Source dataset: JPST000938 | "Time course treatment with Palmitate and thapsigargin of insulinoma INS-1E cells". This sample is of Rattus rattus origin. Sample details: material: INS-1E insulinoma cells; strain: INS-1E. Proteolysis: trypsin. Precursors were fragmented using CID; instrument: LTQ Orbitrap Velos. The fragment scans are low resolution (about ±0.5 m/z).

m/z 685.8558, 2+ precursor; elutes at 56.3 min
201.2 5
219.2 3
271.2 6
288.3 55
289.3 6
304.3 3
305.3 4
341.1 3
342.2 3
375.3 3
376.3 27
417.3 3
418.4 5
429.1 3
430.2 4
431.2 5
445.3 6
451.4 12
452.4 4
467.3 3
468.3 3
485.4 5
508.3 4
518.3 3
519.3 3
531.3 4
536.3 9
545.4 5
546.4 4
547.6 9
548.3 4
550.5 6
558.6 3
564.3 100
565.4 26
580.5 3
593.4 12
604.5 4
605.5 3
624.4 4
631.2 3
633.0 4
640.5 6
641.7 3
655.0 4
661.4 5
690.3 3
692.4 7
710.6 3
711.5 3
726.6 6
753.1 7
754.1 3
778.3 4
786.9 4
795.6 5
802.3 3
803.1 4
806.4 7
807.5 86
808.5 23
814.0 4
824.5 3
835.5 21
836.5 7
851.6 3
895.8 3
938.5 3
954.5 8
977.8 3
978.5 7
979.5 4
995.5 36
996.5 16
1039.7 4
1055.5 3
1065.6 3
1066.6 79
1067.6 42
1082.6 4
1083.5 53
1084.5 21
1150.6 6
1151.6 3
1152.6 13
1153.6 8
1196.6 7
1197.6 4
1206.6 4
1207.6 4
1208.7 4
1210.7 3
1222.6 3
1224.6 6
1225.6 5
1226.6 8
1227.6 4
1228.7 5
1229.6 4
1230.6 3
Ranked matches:
1) (itraq8)-AC(cam)GVDFEIR (almost certain, 99%)
Modifications: an iTRAQ 8-plex tag on the N-terminus and carbamidomethylation on C2 | Formula: C52[13C]7H95N16[15N]O18S | Monoisotopic mass: 1369.6967 Da | Precursor mass error: +0.3 ppm | Matched intensity: 53% | Bonds covered: 8 of 8 | Source protein: Beta-arrestin-2 (Arrb2, P29067) | Neutral mass: 1369.697 Da
Matched peaks: 271.2 is y2-NH3+, 288.3 is y2+, 376.3 is b1+, 417.3 is y3+, 508.3 is a2+, 518.3 is b2-H2O+, 536.3 is b2+, 564.3 is y4+, 593.4 is b3+, 661.4 is y5-H2O+, 692.4 is b4+, 807.5 is b5+, 808.5 is b5+ iso1, 835.5 is y7+, 836.5 is y7+ iso1, 954.5 is b6+, 978.5 is y8-NH3+, 979.5 is y8-NH3+ iso1, 995.5 is y8+, 996.5 is y8+ iso1, 1065.6 is b7-H2O+, 1083.5 is b7+, 1084.5 is b7+ iso1, 1196.6 is b8+, 1197.6 is b8+ iso1